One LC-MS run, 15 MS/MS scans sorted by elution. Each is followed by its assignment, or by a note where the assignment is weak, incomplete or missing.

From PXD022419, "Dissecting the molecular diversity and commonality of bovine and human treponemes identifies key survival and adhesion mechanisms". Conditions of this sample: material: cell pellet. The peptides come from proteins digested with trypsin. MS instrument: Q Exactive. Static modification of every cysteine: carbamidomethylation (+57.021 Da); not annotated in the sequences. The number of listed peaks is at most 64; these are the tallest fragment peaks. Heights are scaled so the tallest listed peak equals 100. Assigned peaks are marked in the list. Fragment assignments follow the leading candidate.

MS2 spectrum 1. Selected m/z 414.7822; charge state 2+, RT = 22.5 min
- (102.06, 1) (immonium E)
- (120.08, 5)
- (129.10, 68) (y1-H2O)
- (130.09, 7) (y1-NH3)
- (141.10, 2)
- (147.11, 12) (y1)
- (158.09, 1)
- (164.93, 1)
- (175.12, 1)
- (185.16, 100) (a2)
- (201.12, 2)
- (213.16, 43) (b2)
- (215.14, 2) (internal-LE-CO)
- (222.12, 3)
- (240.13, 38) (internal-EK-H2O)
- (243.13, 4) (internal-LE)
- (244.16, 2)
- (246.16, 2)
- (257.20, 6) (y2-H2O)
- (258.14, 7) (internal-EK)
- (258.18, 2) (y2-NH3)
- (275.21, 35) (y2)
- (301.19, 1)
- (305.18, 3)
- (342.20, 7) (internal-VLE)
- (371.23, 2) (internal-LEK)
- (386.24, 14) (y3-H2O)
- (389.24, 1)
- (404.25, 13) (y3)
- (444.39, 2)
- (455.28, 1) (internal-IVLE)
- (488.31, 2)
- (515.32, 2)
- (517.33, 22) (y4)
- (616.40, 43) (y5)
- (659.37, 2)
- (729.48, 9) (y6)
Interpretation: VIVLEKK (prob. 0.98)
Modifications: none

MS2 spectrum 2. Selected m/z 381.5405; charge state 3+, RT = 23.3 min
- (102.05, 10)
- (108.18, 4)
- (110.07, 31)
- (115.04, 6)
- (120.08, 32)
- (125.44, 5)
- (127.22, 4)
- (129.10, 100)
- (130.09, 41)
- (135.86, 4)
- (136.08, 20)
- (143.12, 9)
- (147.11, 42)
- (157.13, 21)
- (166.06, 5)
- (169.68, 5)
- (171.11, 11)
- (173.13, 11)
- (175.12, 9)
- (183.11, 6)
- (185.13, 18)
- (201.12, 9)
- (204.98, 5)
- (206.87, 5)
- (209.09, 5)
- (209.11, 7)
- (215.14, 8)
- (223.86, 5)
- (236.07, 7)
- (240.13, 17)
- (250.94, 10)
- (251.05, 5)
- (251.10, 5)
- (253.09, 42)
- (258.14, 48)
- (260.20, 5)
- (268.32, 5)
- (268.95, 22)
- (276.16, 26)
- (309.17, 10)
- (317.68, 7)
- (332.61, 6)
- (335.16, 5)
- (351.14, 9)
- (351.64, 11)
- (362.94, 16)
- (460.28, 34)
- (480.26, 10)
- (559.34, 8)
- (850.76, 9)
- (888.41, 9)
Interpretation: no reliable match

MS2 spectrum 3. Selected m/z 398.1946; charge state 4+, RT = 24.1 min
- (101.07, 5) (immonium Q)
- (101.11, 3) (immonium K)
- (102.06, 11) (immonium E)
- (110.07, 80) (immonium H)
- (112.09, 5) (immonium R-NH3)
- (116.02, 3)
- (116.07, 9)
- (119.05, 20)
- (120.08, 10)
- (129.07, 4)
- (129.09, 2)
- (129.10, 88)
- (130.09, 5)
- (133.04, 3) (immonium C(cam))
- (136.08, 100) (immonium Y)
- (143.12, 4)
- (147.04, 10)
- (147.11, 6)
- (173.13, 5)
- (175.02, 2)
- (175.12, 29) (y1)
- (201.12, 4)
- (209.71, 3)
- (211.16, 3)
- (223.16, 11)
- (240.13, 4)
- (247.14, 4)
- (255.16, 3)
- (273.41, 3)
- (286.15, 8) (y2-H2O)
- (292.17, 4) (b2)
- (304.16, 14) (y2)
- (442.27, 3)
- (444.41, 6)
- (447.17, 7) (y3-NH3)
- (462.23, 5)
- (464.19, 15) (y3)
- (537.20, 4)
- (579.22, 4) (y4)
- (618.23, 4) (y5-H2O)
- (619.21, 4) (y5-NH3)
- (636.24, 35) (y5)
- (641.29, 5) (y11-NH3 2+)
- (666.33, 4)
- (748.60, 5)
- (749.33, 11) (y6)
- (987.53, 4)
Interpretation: YKQQGVHIGDCER (prob. 0.98)
Modifications: only the fixed ones
Protein match: Pyrroline-5-carboxylate reductase (proC, A0A0B7GYF4)

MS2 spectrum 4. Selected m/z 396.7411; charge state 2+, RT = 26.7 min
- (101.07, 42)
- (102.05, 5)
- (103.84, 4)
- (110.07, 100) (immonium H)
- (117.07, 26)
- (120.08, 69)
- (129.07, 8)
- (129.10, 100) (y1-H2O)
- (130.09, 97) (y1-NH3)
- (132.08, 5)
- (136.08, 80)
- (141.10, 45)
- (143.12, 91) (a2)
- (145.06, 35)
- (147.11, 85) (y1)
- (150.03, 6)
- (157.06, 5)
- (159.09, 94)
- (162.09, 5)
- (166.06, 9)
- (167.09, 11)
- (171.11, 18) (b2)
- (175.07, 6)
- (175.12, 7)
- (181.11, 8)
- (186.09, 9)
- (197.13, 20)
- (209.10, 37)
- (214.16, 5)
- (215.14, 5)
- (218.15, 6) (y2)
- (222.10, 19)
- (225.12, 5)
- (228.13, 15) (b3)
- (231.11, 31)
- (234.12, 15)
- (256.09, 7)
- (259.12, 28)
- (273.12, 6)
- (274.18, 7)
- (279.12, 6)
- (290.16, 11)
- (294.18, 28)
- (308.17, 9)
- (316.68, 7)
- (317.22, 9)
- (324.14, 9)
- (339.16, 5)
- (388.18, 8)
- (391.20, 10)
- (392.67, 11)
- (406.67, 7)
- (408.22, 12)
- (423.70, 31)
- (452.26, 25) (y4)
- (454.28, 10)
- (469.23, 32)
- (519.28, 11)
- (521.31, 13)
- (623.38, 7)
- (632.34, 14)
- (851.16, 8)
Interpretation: GLGLPHAK (prob. 0.65)

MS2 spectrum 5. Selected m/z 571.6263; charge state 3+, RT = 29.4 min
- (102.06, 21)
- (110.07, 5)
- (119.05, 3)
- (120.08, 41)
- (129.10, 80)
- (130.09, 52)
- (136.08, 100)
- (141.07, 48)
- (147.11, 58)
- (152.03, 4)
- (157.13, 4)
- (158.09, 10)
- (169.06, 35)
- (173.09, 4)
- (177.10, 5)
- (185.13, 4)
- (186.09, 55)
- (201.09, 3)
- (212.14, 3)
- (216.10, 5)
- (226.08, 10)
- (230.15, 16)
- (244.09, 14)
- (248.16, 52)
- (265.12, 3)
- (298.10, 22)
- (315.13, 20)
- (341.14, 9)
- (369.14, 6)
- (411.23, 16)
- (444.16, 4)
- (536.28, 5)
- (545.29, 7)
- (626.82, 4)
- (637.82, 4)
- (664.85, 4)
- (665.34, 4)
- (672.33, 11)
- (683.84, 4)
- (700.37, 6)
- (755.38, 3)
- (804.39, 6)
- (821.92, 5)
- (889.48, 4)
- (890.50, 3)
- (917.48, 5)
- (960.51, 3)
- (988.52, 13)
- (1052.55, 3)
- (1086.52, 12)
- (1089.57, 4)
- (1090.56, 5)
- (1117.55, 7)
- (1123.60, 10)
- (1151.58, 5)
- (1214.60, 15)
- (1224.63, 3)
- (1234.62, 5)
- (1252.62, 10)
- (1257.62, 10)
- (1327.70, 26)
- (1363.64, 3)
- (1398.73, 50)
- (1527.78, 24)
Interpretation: unidentified

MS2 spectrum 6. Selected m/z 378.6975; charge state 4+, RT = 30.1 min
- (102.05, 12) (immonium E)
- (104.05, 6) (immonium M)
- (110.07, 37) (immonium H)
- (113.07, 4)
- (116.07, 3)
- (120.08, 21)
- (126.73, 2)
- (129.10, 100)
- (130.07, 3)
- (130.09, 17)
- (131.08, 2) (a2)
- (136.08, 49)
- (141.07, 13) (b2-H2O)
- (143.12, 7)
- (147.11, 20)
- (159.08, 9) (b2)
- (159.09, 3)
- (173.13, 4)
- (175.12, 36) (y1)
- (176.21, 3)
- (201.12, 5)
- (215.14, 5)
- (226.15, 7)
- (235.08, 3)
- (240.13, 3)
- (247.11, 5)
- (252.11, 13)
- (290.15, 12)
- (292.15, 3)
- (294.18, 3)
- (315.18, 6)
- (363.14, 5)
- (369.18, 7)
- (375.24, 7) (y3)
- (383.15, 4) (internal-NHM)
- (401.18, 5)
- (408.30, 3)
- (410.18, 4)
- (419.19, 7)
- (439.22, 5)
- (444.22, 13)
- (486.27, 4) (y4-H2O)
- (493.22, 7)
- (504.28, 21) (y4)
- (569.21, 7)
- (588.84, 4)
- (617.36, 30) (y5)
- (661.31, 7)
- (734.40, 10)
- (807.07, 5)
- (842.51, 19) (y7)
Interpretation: TGENHMPKLETVR (prob. 0.98)
Modifications: none
Protein match: Tyrosine phenol-lyase (tpl, A0A0B7GY79)

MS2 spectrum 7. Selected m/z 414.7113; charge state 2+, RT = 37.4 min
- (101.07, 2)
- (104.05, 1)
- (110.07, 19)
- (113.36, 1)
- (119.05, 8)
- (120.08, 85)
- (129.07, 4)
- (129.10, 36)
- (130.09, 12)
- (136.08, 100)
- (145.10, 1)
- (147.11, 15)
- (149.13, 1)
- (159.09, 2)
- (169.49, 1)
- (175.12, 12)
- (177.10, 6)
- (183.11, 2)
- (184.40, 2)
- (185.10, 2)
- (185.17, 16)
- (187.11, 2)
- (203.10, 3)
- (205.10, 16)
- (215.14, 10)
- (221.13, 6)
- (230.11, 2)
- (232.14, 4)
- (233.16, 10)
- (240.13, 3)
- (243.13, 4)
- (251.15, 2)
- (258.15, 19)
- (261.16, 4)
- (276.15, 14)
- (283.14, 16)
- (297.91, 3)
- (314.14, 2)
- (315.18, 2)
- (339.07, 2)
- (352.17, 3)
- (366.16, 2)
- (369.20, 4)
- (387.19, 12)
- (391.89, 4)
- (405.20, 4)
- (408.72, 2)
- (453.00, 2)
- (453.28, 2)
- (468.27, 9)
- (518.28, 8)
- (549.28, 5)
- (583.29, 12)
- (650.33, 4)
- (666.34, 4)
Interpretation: unassigned

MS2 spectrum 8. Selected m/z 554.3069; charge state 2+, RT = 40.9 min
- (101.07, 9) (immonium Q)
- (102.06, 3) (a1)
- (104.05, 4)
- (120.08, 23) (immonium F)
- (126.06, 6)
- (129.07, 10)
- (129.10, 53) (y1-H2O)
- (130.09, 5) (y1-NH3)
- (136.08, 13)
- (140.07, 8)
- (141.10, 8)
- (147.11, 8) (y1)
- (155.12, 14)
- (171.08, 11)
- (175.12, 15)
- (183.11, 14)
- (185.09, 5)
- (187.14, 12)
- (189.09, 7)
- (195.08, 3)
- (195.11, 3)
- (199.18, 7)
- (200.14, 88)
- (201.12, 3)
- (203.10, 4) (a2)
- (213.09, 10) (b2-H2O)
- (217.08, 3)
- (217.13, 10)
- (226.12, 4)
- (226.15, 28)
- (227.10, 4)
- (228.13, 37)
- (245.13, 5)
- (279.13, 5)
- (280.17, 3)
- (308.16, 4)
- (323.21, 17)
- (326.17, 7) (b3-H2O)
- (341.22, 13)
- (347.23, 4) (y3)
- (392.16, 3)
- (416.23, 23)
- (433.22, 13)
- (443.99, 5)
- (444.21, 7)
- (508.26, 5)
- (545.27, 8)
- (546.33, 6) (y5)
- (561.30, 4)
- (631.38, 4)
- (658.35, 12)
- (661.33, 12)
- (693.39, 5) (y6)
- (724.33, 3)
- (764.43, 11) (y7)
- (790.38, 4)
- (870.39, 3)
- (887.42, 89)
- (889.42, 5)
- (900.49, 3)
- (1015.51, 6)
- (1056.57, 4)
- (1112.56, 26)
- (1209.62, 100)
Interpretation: ETIAFAQTVK (prob. 0.85)
Modifications: none
Protein match: Methyl-accepting chemotaxis protein (FUT82_12410, A0AAE6IUZ8)
Another precursor seems to contribute: NILLPPKPEVEGSNR [z=3] - 175.12 -> y1; 228.13 -> b2; 341.22 -> b3; 433.22 -> y4; 661.33 -> y6; 887.42 -> y8; 1209.62 -> y11

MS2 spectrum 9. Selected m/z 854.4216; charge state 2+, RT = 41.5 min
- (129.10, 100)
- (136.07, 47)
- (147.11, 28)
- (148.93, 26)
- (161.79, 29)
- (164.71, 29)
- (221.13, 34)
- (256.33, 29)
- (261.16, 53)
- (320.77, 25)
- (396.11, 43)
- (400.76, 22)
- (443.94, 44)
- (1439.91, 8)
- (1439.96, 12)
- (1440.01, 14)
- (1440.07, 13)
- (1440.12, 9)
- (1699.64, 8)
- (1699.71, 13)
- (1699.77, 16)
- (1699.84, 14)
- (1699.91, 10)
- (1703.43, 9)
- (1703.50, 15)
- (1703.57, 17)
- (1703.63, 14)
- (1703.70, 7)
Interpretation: unknown

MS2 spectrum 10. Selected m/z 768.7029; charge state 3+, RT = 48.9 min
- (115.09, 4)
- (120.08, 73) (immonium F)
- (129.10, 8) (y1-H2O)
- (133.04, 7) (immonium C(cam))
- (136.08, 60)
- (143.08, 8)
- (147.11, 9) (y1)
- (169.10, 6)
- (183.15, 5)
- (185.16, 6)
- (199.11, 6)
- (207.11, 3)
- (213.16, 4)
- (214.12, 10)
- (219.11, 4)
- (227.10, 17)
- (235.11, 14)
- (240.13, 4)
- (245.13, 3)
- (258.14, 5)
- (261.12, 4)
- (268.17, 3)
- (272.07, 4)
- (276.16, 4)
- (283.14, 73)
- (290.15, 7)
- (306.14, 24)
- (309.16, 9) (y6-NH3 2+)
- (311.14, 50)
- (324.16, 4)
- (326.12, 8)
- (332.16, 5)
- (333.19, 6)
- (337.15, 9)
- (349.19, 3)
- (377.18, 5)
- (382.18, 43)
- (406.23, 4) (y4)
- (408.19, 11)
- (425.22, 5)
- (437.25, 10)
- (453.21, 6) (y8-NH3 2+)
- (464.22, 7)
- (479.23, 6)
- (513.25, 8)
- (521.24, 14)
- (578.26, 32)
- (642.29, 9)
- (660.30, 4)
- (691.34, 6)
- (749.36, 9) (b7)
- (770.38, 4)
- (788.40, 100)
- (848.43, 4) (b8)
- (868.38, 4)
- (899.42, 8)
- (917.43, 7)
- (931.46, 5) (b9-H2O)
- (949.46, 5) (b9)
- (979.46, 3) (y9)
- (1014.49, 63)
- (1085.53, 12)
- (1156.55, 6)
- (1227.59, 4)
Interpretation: ARSEFTGVTFASAGQCLDTGTK (prob. 0.55)
Another precursor seems to contribute: FYAAAPEPLGGGMEK [z=2] - 276.16 -> y2; 311.14 -> b2; 382.18 -> b3; 464.22 -> y4; 521.24 -> y5; 578.26 -> y6; 691.34 -> y7; 788.40 -> y8; 1014.49 -> y10; 1085.53 -> y11

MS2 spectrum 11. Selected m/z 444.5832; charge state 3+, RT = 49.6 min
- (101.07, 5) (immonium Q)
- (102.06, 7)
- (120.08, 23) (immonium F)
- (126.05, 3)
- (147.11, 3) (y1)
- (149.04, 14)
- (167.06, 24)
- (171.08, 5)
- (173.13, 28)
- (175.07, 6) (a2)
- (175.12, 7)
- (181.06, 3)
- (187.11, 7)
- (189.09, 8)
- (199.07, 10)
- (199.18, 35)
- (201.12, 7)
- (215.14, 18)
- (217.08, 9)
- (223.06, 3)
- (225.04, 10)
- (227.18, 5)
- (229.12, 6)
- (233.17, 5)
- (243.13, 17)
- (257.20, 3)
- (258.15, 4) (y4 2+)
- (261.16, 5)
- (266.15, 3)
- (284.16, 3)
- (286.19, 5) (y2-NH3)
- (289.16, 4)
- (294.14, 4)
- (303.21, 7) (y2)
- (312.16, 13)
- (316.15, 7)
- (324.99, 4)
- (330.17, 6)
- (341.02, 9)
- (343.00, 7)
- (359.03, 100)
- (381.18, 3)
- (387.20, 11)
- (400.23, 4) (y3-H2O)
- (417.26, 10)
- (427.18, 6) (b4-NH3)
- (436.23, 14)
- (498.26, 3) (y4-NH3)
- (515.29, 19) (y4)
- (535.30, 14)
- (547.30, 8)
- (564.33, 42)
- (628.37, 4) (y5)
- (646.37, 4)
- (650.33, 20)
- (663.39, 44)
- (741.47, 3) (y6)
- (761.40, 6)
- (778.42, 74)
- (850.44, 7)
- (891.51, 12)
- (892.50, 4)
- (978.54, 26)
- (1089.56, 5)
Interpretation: DSQLFIIPDRK (prob. 0.75)
Another precursor seems to contribute: ILESIDVFNRK [z=3] - 227.18 -> b2; 417.26 -> y3; 564.33 -> y4; 663.39 -> y5; 778.42 -> y6; 978.54 -> y8

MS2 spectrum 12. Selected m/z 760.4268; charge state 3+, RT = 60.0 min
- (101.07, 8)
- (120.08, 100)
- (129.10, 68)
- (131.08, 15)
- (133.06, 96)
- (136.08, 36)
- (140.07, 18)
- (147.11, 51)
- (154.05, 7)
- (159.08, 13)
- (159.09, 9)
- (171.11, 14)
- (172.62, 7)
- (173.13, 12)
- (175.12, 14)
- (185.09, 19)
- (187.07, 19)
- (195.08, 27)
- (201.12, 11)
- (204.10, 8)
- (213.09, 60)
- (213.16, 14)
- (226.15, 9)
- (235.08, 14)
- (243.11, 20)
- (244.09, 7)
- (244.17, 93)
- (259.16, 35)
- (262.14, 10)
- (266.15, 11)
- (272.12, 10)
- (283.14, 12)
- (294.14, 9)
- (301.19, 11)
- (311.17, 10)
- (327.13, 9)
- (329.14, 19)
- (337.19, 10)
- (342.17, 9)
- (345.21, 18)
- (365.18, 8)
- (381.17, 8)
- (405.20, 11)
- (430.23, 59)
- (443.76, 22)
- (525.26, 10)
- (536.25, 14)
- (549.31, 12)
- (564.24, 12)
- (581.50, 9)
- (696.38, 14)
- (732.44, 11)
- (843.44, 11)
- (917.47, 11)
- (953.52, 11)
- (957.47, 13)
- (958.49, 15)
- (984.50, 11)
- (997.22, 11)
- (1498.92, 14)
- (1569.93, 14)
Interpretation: unidentified

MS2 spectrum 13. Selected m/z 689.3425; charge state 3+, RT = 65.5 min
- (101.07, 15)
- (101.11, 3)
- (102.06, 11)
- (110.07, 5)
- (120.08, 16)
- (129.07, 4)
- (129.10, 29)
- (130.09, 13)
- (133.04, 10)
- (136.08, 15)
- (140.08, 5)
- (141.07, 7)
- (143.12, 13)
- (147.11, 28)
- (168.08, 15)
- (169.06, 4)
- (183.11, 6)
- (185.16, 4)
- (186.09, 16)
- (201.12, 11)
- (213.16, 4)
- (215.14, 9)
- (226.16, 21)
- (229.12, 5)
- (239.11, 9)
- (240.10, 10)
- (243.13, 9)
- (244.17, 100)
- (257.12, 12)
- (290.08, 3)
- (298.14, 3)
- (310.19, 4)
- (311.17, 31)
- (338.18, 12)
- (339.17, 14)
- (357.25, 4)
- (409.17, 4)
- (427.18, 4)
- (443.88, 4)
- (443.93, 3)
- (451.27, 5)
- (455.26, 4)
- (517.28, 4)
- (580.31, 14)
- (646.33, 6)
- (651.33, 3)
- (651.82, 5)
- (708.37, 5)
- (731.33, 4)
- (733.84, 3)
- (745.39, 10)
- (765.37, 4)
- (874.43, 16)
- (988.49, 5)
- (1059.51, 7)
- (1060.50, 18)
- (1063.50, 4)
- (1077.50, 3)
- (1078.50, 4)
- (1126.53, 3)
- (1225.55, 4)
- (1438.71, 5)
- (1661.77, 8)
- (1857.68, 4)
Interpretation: no peptide assigned

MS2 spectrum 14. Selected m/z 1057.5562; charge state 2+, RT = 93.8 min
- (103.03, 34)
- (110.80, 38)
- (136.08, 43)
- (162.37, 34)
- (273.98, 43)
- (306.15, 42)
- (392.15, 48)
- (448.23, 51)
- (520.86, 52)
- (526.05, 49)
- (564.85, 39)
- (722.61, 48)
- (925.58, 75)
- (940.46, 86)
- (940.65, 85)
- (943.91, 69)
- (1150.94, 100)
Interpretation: unidentified

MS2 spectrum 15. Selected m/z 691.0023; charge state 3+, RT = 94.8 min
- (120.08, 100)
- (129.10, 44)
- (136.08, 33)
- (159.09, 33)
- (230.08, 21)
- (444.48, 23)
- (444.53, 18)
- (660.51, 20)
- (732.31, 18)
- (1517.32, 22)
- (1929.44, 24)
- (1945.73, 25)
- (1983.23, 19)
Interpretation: no confident match